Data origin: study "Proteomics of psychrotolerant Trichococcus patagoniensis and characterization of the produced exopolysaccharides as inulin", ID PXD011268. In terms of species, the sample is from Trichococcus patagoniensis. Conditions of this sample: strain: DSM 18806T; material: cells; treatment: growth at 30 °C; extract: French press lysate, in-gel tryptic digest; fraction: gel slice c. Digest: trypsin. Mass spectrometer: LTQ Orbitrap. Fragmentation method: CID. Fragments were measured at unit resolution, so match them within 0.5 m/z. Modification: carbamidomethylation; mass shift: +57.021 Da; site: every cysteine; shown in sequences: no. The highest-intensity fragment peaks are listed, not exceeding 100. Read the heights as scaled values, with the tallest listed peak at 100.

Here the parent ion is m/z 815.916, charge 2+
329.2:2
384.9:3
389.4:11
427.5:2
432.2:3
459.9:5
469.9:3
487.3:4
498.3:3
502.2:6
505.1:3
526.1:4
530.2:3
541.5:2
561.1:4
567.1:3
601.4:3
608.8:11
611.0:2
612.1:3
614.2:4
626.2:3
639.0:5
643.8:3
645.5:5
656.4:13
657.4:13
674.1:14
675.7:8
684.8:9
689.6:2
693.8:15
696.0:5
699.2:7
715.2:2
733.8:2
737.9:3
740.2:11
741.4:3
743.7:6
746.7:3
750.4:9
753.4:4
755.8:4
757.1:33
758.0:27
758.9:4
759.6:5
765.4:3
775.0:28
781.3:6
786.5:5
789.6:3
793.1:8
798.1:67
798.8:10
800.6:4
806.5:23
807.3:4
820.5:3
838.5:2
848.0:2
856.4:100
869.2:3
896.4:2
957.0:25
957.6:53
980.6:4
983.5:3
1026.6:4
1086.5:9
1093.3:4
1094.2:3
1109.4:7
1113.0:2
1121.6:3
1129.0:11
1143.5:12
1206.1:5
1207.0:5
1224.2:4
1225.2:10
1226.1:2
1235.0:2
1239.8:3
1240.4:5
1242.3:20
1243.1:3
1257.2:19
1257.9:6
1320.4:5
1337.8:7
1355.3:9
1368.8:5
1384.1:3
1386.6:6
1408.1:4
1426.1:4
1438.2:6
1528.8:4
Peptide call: LMENGETPEQILTR
Probability: 99%
Alternative assignments: none
Elemental formula: C68H115N19O25S
Calculated mass: 1629.8032 Da
Matched intensity: 45%
Backbone bonds with an ion: 9 of 13
From protein: 33 kDa chaperonin (hslO, A0A2T5IPB4)
Position in protein: 206-219
Taxon: Trichococcus patagoniensis
Identified fragments: 502.2 is y4, 674.1 is b6, 684.8 is y12-H2O 2+, 693.8 is y12 2+, 750.4 is y13-H2O 2+, 757.1 is b7-H2O, 775.0 is b7, 806.5 is p-H2O 2+, 856.4 is y7, 957.6 is y8, 1086.5 is y9, 1143.5 is y10, 1225.2 is b11-NH3, 1226.1 is b11-NH3 13C, 1240.4 is y11-NH3, 1242.3 is b11, 1243.1 is b11 13C, 1257.2 is y11, 1355.3 is b12, 1386.6 is y12